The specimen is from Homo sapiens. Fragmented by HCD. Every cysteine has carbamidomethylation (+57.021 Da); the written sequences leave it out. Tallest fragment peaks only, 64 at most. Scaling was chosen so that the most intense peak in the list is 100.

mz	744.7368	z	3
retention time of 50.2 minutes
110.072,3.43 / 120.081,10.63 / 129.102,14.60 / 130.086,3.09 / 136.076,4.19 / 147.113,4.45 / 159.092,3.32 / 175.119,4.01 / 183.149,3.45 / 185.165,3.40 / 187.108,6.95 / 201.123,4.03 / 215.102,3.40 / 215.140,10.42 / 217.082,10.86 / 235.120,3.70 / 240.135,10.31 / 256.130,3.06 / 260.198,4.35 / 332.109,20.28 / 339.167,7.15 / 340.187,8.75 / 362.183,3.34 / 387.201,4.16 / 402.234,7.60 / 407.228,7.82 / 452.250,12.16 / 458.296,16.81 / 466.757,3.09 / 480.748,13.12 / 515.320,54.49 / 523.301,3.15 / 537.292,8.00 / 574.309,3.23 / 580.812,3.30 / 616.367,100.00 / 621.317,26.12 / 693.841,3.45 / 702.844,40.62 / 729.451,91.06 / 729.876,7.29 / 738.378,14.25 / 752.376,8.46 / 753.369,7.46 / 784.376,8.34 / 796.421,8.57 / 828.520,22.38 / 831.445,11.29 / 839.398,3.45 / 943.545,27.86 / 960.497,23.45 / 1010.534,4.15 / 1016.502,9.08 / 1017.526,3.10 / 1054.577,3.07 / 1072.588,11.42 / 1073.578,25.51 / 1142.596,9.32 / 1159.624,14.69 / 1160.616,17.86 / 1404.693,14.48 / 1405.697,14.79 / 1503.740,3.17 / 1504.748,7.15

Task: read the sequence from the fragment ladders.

Precursor m/z 744.7368, charge 3+, neutral mass 2231.189 Da.

From a start of water plus a proton (19.018), the y ions read from the C-terminal end:
y1 147.113: +128.095 = K
y2 260.198: +113.085 = L/I
y4 458.296: +198.098 = tentatively P + T, order unknown
y5 515.320: +57.024 = G
y6 616.367: +101.047 = T
y7 729.451: +113.084 = L/I
y8 828.520: +99.069 = V
y9 943.545: +115.025 = D
y10 1072.588: +129.043 = E
y11 1159.624: +87.036 = S
Step from the final y ion to the whole peptide (MH+): 1072.57 = a stretch of undetermined residues

The b-ion series, read from the N-terminus, with a start of 1.007 (one proton):
b(n) 240.135: +239.128 = a stretch of undetermined residues
b(n) 387.201: +147.066 = F
b(n) 621.317: +234.116 = tentatively A + Y, or F + S, or H + P, order unknown
b(n) 831.445: +210.128 = tentatively L/I + P, order unknown
b(n) 960.497: +129.052 = E
b(n) 1073.578: +113.081 = L/I
b(n) 1160.616: +87.038 = S
b(n) 1404.693: +244.077 = tentatively D + E, or M(+15.99) + P, order unknown

So far the sequence reads <239.128>F<234.116><210.128>ELSEDVLTG<198.098>LK, with masses in place of the unread parts. L = Leu or Ile.

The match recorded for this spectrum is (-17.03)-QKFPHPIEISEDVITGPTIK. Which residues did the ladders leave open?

Gap 239.128 -> (-17.03)-QK (239.127)
Gap 234.116 -> PH (234.112)
Gap 210.128 -> PI (210.137)
Gap 198.098 -> PT (198.100)
Peptide mass: 2231.184 Da (calculated).

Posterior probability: 0.99
Annotation: 110.072 [imm H]; 120.081 [imm F]; 129.102 [y1-H2O]; 130.086 [y1-NH3]; 147.113 [y1]; 187.108 [internal DV-CO]; 201.123 [internal IS]; 215.102 [internal DV]; 215.140 [internal IT]; 217.082 [internal SE]; 235.120 [internal PH]; 240.135 [b2]; 256.130 [internal TGP]; 260.198 [y2]; 332.109 [internal SED]; 340.187 [internal PIE]; 387.201 [b3]; 407.228 [b7-H2O(2+)]; 458.296 [y4]; 480.748 [b8(2+)]; 515.320 [y5]; 537.292 [b9(2+)]; 580.812 [b10(2+)]; 616.367 [y6]; 621.317 [b5]; 693.841 [b12-H2O(2+)]; 702.844 [b12(2+)]; 729.451 [y7]; 752.376 [b13(2+)]; 828.520 [y8]; 831.445 [b7]; 943.545 [y9]; 960.497 [b8]; 1054.577 [y10-H2O]; 1072.588 [y10]; 1073.578 [b9]; 1142.596 [b10-H2O]; 1159.624 [y11]; 1160.616 [b10]; 1404.693 [b12]; 1405.697 [b12 isotope]; 1503.740 [b13]